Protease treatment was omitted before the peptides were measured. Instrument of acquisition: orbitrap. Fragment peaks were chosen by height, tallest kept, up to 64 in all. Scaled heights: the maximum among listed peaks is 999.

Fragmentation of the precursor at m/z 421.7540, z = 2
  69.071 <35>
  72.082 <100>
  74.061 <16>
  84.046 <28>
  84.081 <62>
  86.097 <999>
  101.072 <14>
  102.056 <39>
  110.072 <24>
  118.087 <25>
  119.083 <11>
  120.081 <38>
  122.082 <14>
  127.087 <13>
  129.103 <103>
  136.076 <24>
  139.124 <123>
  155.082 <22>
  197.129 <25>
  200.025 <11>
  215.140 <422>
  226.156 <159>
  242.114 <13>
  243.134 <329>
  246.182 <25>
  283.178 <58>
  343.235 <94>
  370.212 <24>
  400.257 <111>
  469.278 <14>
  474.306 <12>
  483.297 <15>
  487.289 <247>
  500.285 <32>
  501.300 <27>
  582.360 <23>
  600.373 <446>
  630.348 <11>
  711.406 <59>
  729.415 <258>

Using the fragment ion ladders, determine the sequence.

The precursor ion (m/z 421.7540, charge 2+) has a neutral mass of 841.493 Da.

The y series is read from the C-terminus and starts from water plus a proton (19.018):
y1 118.087: +99.069 = V
y2 246.182: +128.095 = K
y3 343.235: +97.053 = P
y4 400.257: +57.022 = G
y5 487.289: +87.032 = S
y6 600.373: +113.084 = L/I
y7 729.415: +129.042 = E
Intact peptide (MH+) less the final y ion: 113.09 = L/I

The matched peptide is IEISGPKV, calculated mass 841.491 Da. The ladders do not distinguish L from I.

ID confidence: 99%
Peak annotations:
118.087 → y1
246.182 → y2
343.235 → y3
400.257 → y4
487.289 → y5
600.373 → y6
729.415 → y7
243.134 → b2
469.278 → y5-H2O
582.360 → y6-H2O
711.406 → y7-H2O
215.140 → a2
127.087 → int GP-CO
155.082 → int GP
226.156 → int PK
242.114 → int SGP
283.178 → int GPK
370.212 → int SGPK
72.082 → immonium V
84.046 → immonium E-H2O
84.081 → immonium K-NH3
86.097 → immonium L/I
102.056 → immonium E